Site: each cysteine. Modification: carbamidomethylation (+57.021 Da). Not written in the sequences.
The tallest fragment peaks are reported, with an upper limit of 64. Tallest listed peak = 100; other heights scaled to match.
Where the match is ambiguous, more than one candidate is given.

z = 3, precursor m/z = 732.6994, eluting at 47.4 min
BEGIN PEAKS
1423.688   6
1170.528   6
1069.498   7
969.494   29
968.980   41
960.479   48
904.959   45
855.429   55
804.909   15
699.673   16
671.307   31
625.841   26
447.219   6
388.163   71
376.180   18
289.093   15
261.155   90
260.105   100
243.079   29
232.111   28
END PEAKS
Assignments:
* 261.155 = y2 +NK
* 376.180 = y3 +N[+0.9840]
* 447.219 = y4 +A
* 671.307 = y6 +SH
* 1069.498 = y10
* 1423.688 = y14
* 804.909 = y16++ +GK
* 855.429 = y17++ +T
* 904.959 = y18++ +V
* 699.673 = y20+++ +CQ
* 260.105 = b2 +VC
* 388.163 = b3 +Q
* 960.479 = y19-NH3++
* 232.111 = a2
* 289.093 = internal CQ
Sequence: VCQVTGKGPVTGNNISHAN[+0.9840]NK
Confidence in the match: 85%
Lower-ranked matches: VCQVTGKGPVTGNNISHANN[+0.9840]K (15%)
The peaks do not settle the modification site.
Mods: deamidation on N19
Calculated mass: 2195.0753 Da
Bonds covered: 11 of 20
Protein match: Large ribosomal subunit protein bL28 (rpmB, Q88C99)
Residues: 4-24
Neutral mass: 2195.076 Da

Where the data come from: Source species: Pseudomonas putida KT2440. Sample conditions: strain: PaW85 (KT2440 isogenic); material: whole cells; genotype: wild type; medium: M9 glucose + casamino acids; time: mid-log phase. The enzyme used for digestion was trypsin. Which instrument? LTQ Orbitrap XL.